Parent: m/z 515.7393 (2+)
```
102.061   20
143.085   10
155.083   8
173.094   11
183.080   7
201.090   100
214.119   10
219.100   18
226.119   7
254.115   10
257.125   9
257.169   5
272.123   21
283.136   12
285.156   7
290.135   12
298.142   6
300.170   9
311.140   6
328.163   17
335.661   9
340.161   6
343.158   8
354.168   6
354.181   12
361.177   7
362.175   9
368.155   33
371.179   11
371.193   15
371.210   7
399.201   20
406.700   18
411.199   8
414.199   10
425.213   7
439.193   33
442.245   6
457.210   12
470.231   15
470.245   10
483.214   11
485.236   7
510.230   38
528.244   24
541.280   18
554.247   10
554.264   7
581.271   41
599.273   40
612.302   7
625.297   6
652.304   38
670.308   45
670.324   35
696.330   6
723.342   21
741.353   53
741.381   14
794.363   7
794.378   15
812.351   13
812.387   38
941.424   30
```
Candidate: EAAGGAAAAAAEA [99%]
Mods: none
Molecular formula: C41H67N13O18
Calculated mass: 1029.4727 Da
Explained intensity: 66%
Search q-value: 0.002
Source protein: Myristoylated alanine-rich C-kinase substrate (MARCKS, P29966)
Position in protein: 195-207
Protein's organism: Homo sapiens
Residues the ladder does not order: E1-A2, G4-A6
Peak annotations:
  219.100 y2 +EA
  290.135 y3 +A
  361.177 y4 +A
  201.090 b2 +EA
  272.123 b3 +A
  457.210 b6 +GGA
  528.244 b7 +A
  599.273 b8 +A
  670.308 b9 +A
  741.353 b10 +A
  812.387 b11 +A
  941.424 b12 +E
  343.158 y4-H2O
  414.199 y5-H2O
  485.236 y6-H2O
  183.080 b2-H2O
  254.115 b3-H2O
  311.140 b4-H2O
  368.155 b5-H2O
  439.193 b6-H2O
  510.230 b7-H2O
  581.271 b8-H2O
  652.304 b9-H2O
  723.342 b10-H2O
  794.378 b11-H2O
  173.094 a2
  143.085 AA internal
  214.119 AAA internal
  257.125 AAGG internal
  285.156 AAAA internal

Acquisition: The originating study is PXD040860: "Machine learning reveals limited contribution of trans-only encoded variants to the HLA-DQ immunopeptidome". Sampled organism(s): Homo sapiens. Recorded for this sample: run type: fraction series; strain: IHW09090; material: HLA-homozygous B lymphoblastoid cells; medium: RPMI with 15% fetal bovine serum and sodium pyruvate; extract: HLA-DQ-bound peptides (SPVL3 antibody affinity eluate); fraction: RP-HPLC fraction 15. Undigested sample; no protease applied. The experiment used TripleTOF 5600 as its mass spectrometer.